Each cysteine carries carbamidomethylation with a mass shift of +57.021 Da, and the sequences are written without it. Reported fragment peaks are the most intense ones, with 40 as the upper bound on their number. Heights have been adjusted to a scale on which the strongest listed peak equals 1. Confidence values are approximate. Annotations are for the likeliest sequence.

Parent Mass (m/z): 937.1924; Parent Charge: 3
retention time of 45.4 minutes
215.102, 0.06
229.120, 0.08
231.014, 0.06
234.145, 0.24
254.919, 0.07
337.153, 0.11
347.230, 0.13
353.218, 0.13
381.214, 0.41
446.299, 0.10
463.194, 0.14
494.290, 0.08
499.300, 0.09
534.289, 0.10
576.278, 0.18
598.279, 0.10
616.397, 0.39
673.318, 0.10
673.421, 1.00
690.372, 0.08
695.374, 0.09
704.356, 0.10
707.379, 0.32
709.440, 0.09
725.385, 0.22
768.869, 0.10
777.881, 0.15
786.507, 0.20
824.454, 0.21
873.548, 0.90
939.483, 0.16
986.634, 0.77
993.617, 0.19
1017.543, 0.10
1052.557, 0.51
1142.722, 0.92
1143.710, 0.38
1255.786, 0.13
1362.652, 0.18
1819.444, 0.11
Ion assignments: y2 = 234.145, y3 = 347.230, y4 = 446.299, y6 = 616.397, y7 = 673.421, y8 = 786.507, y9 = 873.548, y10 = 986.634, y12 = 1142.722, y13 = 1255.786, b7 = 725.385, b8 = 824.454, b9 = 939.483, b10 = 1052.557, b3-H2O = 337.153, b7-H2O = 707.379, int VD = 215.102, int DI = 229.120, y12 13C = 1143.710
ID: EPQGSLIVDIGGGTTEIGVISLGGLVISK [0.50]; else EPQGSLIVDIGGGTTEIGVISLGGLVLSK [0.50]
Neutral mass: 2808.555 Da

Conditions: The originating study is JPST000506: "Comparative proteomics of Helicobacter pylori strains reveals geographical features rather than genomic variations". Sample conditions: organism: Helicobacter pylori. Peptides were generated by digestion with trypsin.